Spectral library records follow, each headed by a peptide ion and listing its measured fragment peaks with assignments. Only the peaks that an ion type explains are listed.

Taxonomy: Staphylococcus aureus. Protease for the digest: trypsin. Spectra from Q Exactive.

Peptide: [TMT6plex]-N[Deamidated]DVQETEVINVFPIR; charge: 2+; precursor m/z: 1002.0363
120.081 9 immonium F
158.092 5 y1-NH3
175.119 36 y1
183.149 8 int PI-CO
211.144 7 int PI
228.134 9 int VQ
230.170 57 whole tag
327.202 4 int VIN
345.197 100 b1
368.229 21 y3-NH3
385.255 14 y3
460.224 47 b2
515.297 6 y4-NH3
532.327 8 y4
559.292 10 b3
631.393 5 y5
687.349 14 b4
745.434 7 y6
788.401 4 a5
816.393 11 b5
858.517 6 y7
899.431 7 b6-H2O
917.440 7 b6
957.594 10 y8
1028.472 10 b7-H2O
1046.482 22 b7
1086.632 4 y9
1145.550 17 b8
1187.678 10 y10
1258.640 7 b9
1316.723 6 y11
1372.678 6 b10
1427.757 4 y12-NH3
1444.776 5 y12
1471.748 5 b11
1543.848 9 y13
1658.873 18 y14
Certainty: confident, 99%

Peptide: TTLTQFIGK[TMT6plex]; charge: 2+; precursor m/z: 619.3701
101.071 7 immonium Q
120.081 7 immonium F
175.108 14 a2
185.092 30 b2-H2O
187.144 11 int TL-CO
197.128 6 int TL-H2O
203.102 23 b2
212.103 5 int TQ-H2O
215.139 13 int TL
230.113 23 int TQ
230.170 31 whole tag
233.165 3 int FI-CO
248.139 4 int QF-CO
261.159 2 int FI
276.134 4 int QF
298.176 22 b3-H2O
316.186 4 b3
325.187 5 int LTQ-H2O
343.197 3 int LTQ
376.275 19 y1
377.181 7 int TQF
399.223 7 b4-H2O
417.232 4 b4
433.297 100 y2
546.381 53 y3
693.449 39 y4
804.486 7 y5-NH3
821.507 8 y5
922.555 5 y6
Certainty: confident, 99%

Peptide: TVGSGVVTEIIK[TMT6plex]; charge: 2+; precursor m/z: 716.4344
102.055 3 immonium E
173.128 31 a2
183.113 5 b2-H2O
201.123 15 b2
230.170 100 whole tag
240.134 3 b3-H2O
244.129 4 int VGS
258.144 5 b3
301.150 12 int VGSG
344.181 3 int TEI
376.275 43 y1
384.187 14 b5-H2O
402.198 4 b5
473.271 5 a6
483.256 13 b6-H2O
489.359 43 y2
501.267 4 b6
602.443 27 y3
731.485 19 y4
832.533 52 y5
931.601 38 y6
1030.670 4 y7
1087.692 5 y8
1231.745 7 y10
Certainty: confident, 99%

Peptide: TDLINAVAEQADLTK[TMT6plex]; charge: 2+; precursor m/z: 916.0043
158.092 4 int NA-CO
171.113 3 int AV
186.087 12 int NA
189.087 3 a2
199.180 7 int LI-CO
201.087 3 int AE
217.082 31 b2
227.175 4 int LI
228.134 8 int IN
230.170 31 whole tag
285.156 15 int NAV
299.171 11 int INA
302.171 6 a3
312.155 5 b3-H2O
329.145 4 int AEQ
330.166 52 b3
341.218 6 int LIN
376.276 51 y1
412.255 6 int LINA
477.323 48 y2
540.266 12 b5-NH3
590.408 65 y3
600.336 3 a6
610.320 7 b6-H2O
611.302 9 b6-NH3
628.331 18 b6
705.434 39 y4
727.401 3 b7
776.471 45 y5
886.519 6 y6-H2O
887.503 13 y6-NH3
904.530 32 y6
1015.562 9 y7-H2O
1033.573 38 y7
1086.599 6 y8-H2O
1104.610 100 y8
1203.679 36 y9
1274.716 16 y10
1388.759 20 y11
Certainty: confident, 99%

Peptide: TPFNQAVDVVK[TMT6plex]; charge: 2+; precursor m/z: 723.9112
101.071 5 immonium Q
120.081 54 immonium F
171.113 36 a2
199.108 28 b2
217.134 18 int PF-CO
230.170 89 whole tag
243.109 18 int NQ
245.128 16 int PF
262.118 9 int FN
314.146 11 int NQA
328.165 18 b3-H2O
346.176 18 b3
359.171 22 int PFN
376.276 99 y1
390.177 7 int FNQ
442.208 5 b4-H2O
460.219 24 b4
475.344 69 y2
487.230 15 int PFNQ
558.267 8 int PFNQA
571.251 11 b5-NH3
574.413 74 y3
588.277 11 b5
641.304 7 b6-H2O
659.314 6 b6
689.439 100 y4
788.508 74 y5
859.545 70 y6
987.604 15 y7
1101.647 18 y8
1248.715 13 y9
Certainty: confident, 99%

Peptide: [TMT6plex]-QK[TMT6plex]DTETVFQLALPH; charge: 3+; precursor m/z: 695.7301
101.071 6 immonium Q
110.072 18 immonium H
120.081 11 immonium F
138.066 2 y1-H2O
156.077 46 y1
214.155 1 int QL-CO
230.170 6 whole tag
235.119 51 y2-H2O
242.150 2 int QL
253.129 55 y2
276.134 7 int FQ
313.187 2 int QLA
358.229 2 b1
366.213 2 y3
389.218 2 int FQL
466.284 2 b4++
830.513 19 b3
1060.604 12 b5
1133.657 5 a6
1143.640 11 b6-H2O
1161.652 36 b6
1232.726 12 a7
1242.709 11 b7-H2O
1260.720 63 b7
1379.793 7 a8
1407.788 58 b8
1507.850 18 a9
1517.837 3 b9-H2O
1535.846 100 b9
1620.934 3 a10
1630.918 1 b10-H2O
1648.930 19 b10
1702.941 1 b11-NH3
1719.968 7 b11
Certainty: confident, 99%